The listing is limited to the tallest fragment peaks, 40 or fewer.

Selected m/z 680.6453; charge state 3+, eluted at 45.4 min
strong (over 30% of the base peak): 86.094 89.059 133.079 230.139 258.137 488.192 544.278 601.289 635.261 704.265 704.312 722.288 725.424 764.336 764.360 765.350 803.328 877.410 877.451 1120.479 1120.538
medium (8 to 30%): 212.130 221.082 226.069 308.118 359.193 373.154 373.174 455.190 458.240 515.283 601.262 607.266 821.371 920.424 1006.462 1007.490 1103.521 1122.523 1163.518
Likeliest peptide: [+57.0215]-SLDDFSVVNEIYGSYFK - 0.70
Observed mass: 2038.914 Da
What each peak is: y4 544.278, y5 601.289, y6 764.360, y7 877.451, y8 1006.462, y9 1120.538, b2 258.137, b3 373.174, b4 488.192, b5 635.261, b6 722.288, b7 821.371, b8 920.424, b10 1163.518, y9-NH3 1103.521, b6-H2O 704.312, b7-H2O 803.328, a5 607.266, int. YGS 308.118, int. GSYF 455.190, Imm-L/I 86.094

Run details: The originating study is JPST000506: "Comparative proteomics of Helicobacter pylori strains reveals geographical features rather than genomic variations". Experimental condition: organism: Helicobacter pylori. Protease: trypsin.